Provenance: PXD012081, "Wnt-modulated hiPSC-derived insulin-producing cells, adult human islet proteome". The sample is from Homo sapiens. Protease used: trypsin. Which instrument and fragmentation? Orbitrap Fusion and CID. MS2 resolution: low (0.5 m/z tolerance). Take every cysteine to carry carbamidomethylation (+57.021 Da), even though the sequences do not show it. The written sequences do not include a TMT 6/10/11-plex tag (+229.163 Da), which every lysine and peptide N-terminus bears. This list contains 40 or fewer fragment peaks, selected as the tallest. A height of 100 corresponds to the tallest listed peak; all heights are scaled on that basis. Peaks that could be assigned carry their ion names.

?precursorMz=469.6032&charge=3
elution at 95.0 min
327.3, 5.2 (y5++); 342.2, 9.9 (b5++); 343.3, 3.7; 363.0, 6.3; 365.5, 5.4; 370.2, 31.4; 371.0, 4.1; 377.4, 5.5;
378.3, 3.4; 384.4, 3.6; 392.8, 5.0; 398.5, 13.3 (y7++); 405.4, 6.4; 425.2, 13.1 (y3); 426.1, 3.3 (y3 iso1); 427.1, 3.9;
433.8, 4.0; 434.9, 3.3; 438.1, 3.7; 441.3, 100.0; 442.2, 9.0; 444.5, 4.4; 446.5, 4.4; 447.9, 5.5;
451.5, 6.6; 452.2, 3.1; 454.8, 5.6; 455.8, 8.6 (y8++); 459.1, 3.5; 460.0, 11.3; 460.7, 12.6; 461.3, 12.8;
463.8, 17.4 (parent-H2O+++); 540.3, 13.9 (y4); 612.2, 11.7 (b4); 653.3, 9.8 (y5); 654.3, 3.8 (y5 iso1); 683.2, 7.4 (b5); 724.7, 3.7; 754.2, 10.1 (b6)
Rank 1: GPLDAALDHLR, probability 99%
Calculated mass: 1405.7881 Da
Cleavages seen: 6 of 10
Source protein: Kinesin-like protein KIF1A (KIF1A, Q12756)
Organism: Homo sapiens
Observed mass: 1405.788 Da